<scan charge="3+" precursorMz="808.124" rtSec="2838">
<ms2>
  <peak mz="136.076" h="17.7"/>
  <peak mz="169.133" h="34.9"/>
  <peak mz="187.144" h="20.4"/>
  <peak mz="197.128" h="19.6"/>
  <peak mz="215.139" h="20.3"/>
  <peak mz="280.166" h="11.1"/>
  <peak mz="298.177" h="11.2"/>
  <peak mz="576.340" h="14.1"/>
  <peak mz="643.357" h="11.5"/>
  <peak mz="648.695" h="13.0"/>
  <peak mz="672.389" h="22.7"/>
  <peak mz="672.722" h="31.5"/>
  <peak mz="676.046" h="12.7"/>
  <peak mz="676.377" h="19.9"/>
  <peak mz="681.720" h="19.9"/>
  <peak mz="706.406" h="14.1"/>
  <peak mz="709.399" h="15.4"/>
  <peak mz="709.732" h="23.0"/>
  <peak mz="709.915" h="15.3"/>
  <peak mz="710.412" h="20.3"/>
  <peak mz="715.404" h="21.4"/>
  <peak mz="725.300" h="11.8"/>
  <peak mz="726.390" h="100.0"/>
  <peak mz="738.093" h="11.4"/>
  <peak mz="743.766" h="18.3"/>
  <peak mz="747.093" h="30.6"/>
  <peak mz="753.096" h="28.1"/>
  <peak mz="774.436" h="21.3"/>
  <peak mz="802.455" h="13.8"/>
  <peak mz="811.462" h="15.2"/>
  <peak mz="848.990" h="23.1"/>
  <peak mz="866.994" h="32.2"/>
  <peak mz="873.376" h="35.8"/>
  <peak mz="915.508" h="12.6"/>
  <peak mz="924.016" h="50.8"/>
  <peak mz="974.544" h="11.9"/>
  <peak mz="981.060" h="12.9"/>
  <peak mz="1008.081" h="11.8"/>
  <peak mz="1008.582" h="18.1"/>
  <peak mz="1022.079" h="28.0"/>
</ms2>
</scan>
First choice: LGRVGQDPVLRQVEGKNPVTIF
P(correct): 90%
Other contenders: none
Chemical formula: C108H180N32O31; Calculated monoisotopic mass: 2421.3492 Da; Bonds covered: 6 of 21; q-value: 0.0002; Protein's organism: Homo sapiens; Measured neutral mass: 2421.350 Da; Residues whose order the peaks leave open: L1-D7, P8-V13, G15-K16, P18-V19, T20-F22
Ion assignments: 576.340 y5, 848.990 y15^2, 726.390 b7, 709.915 b13^2, 774.436 b14^2, 866.994 b16^2, 924.016 b17^2, 1022.079 b19^2, 915.508 b17-17^2, 802.455 p-17^3, 280.166 internal PVT-18, 298.177 internal PVT, 710.412 b13^2 iso1

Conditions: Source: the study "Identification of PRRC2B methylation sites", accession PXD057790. Sample source (organism): Homo sapiens. The study asks whether arginines in the RG-rich regions of the human RNA-binding protein PRRC2B are methylated. HA-tagged PRRC2B was immunoprecipitated from transfected HEK 293T cells, digested with chymotrypsin and analysed by LC-MS/MS to map methylated arginines. The digestion used chymotrypsin. Run on Q Exactive, fragmented with HCD.